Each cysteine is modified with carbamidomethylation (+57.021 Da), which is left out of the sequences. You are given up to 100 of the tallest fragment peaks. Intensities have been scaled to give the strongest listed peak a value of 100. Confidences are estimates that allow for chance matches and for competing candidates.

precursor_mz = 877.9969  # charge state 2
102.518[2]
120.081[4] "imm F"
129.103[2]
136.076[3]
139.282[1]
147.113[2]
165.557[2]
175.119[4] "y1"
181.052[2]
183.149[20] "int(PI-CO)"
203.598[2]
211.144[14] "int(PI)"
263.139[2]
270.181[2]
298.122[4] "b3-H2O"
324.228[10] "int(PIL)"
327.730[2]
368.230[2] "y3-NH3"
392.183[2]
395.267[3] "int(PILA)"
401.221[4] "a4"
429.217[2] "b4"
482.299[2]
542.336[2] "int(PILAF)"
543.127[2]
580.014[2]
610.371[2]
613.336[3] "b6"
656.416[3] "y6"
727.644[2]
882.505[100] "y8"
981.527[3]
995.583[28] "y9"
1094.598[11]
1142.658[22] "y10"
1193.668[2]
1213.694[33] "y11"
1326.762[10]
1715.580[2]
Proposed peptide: MSPILAFLPEVATPLR [90%]
Modified residues: none; Formula: C82H135N19O21S; Intensity explained: 81%; Bonds covered: 7 of 15; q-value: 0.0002; Organism: Trypanosoma brucei; Order not fixed by the main ion series: M1-I4, P9-E10, V11-L15

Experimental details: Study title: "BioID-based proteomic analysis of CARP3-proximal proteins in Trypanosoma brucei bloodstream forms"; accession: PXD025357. Sampled organism(s): Trypanosoma brucei. Sample details: material: cells; time: bloodstream form. Enzyme used for proteolysis: trypsin. Acquisition was done on Q Exactive. Note that fragments of known charge are reported as if singly charged.